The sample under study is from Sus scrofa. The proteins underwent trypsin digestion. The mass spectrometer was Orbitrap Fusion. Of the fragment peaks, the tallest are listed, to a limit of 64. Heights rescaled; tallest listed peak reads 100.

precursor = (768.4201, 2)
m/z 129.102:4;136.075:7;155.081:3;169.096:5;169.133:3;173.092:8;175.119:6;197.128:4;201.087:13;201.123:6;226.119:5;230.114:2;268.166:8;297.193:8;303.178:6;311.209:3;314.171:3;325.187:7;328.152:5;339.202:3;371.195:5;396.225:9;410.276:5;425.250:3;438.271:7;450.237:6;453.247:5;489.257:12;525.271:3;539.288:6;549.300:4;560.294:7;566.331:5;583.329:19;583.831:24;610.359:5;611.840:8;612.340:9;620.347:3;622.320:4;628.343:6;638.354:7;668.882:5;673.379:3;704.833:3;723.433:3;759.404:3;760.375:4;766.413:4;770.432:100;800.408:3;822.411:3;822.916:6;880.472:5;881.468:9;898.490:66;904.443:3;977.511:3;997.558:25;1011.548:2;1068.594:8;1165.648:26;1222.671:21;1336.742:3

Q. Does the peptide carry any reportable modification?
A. No, there is none to report.

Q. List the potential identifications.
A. AELGPAVQPLAWQR (confidence 99%)

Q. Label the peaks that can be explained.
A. y1 +R (175.119) | y2 +Q (303.178) | y3 +W (489.257) | y4 +A (560.294) | y5 +L (673.379) | y6 +P (770.432) | y7 +Q (898.490) | y8 +V (997.558) | y9 +A (1068.594) | y10 +P (1165.648) | y10 2+ (583.329) | y11 +G (1222.671) | y11 2+ (611.840) | b2 +AE (201.087) | b3 +L (314.171) | b4 +G (371.195) | b6 +PA (539.288) | b7 +V (638.354) | b8 +Q (766.413) | y7-NH3 (881.468) | b5-H2O (450.237) | b7-H2O (620.347) | a2 (173.092) | a7 (610.359) | internal-GP (155.081) | internal-PA (169.096) | internal-QP (226.119) | internal-LGP (268.166) | internal-VQP (325.187) | internal-QPL (339.202) | internal-PAVQ (396.225) | internal-VQPL (438.271) | y10 2+ isotope (583.831) | y11 2+ isotope (612.340)

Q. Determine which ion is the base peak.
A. Peak at m/z 770.432, assigned y6: the last 6 residues (PLAWQR), charge 1+.

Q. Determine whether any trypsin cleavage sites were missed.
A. The peptide contains none.

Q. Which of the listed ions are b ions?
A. b2, b3, b4, b6, b7 and b8.

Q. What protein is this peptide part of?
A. Complement factor D (CFD, P51779), residues 125 to 138.